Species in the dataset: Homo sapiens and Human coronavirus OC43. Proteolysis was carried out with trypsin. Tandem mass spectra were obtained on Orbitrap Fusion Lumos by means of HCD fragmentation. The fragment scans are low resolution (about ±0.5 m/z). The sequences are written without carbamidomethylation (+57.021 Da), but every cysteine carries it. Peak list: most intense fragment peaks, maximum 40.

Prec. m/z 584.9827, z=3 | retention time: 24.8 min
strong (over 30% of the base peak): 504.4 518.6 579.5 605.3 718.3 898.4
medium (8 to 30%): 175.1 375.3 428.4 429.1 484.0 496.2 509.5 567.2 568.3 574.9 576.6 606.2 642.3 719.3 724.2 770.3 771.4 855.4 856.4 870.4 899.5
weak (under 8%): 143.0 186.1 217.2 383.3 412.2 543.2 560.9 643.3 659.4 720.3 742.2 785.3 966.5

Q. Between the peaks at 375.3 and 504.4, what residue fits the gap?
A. The gap comes to 129.1. The residue that fits is glutamate (E), residue mass 129.0.

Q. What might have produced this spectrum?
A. RLLSDGQQHLTESLR - 0.99

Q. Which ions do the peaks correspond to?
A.
- 175.1: y1
- 375.3: y3
- 383.3: b3
- 428.4: y7^2
- 504.4: y4
- 518.6: b9^2
- 567.2: b5-H2O
- 574.9: b10^2
- 605.3: y5
- 606.2: y5 iso1
- 642.3: b6 or y11^2
- 718.3: y6
- 719.3: y6 iso1
- 724.2: b13-H2O^2
- 742.2: y13^2
- 770.3: b7
- 771.4: b7 iso1
- 855.4: y7
- 856.4: y7 iso1
- 898.4: b8
- 899.5: b8 iso1
- 966.5: y8-NH3

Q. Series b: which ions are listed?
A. b3, b7, b8, b9 and b10.

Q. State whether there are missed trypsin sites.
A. 1, after R1.

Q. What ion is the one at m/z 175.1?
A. You are looking at y1 at m/z 175.1, which corresponds to the last residue (R), charge 1+.